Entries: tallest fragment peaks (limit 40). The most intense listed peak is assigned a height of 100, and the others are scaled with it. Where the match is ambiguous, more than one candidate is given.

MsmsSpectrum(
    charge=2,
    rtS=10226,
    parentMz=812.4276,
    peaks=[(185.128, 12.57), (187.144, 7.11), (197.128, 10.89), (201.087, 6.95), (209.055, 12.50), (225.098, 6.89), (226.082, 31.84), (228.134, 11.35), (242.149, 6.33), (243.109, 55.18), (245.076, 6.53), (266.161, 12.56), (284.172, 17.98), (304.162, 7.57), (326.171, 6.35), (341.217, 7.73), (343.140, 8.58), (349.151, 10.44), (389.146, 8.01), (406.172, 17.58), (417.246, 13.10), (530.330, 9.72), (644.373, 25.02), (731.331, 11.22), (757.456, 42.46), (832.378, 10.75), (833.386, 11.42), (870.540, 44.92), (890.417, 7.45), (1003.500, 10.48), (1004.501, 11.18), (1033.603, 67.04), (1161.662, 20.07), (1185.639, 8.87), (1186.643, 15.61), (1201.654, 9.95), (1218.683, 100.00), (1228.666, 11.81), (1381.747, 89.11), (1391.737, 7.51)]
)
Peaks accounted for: 225.098 = b2-H2O; 226.082 = b2-NH3; 228.134 = LN internal; 243.109 = b2; 304.162 = y2; 341.217 = LLN internal; 349.151 = QYG internal; 389.146 = b3-NH3; 406.172 = b3; 417.246 = y3; 530.330 = y4; 644.373 = y5; 757.456 = y6; 870.540 = y7; 1033.603 = y8; 1161.662 = y9; 1201.654 = y10-NH3; 1218.683 = y10; 1381.747 = y11
Shortlist:
- NQYGQYLLNLLER: 99%
Modifications: none
Calculated monoisotopic mass: 1622.8417 Da
Explained intensity: 73%
Bonds covered: 10 of 12
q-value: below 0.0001
Protein: Glucose-1-phosphate thymidylyltransferase (rfbA, Q8KFM1)
Taxon: Chlorobaculum tepidum
Order not fixed by the main ion series: N1-Q2, E12-R13

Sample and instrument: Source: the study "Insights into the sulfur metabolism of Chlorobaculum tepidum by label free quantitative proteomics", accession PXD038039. The sample originates from Chlorobaculum tepidum TLS. The peptides come from proteins digested with trypsin. For these spectra the fragmentation method was HCD.